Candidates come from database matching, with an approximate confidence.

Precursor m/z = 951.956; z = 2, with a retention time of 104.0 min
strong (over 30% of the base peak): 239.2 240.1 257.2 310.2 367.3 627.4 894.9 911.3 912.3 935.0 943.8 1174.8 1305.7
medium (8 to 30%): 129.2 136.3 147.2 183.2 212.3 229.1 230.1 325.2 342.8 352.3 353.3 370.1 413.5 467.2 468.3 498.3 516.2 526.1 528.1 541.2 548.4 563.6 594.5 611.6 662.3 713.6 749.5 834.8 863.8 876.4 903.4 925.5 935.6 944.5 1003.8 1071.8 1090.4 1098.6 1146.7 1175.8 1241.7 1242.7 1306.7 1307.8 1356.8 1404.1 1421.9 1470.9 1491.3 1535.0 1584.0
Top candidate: QQLNNM[+15.9949]SFAEIIMGYK
Confidence in the match: 90%
Other contenders: QQLNNMSFAEIIM[+15.9949]GYK 5%
Modifications: oxidation on M6 | Elemental formula: C83H131N21O26S2 | Calculated monoisotopic mass: 1901.9016 Da | Share of listed intensity explained: 36% | Bonds covered: 6 of 15 | Precursor neutral mass: 1901.897 Da | Residues the ladder does not order: L3-N5, M6-I12
Labelled peaks, taking the likeliest candidate: prec-NH3^2+ (943.8); b2-NH3 (240.1); b2 (257.2); y3 (367.3); y11 (1305.7); b2-H2O (239.2); y2 (310.2); y1-H2O (129.2); y4 (498.3); b3-NH3 (353.3); b4-NH3 (467.2); b3-H2O (352.3); y1 (147.2); a2 (229.1); y11 M+1 (1306.7)

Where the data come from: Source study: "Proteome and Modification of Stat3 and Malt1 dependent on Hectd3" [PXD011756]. Sample species: Homo sapiens. Sample details: strain: HEK293T; material: cells; treatment: Xpress-Hectd3 co-transfection; bait: Flag-Stat3 with HA-ubiquitin; extract: anti-Flag immunoprecipitation. Cleaved with trypsin. Fragment spectra were generated by HCD and measured on LTQ FT. Low-resolution MS/MS; allow 0.5 m/z on fragment masses.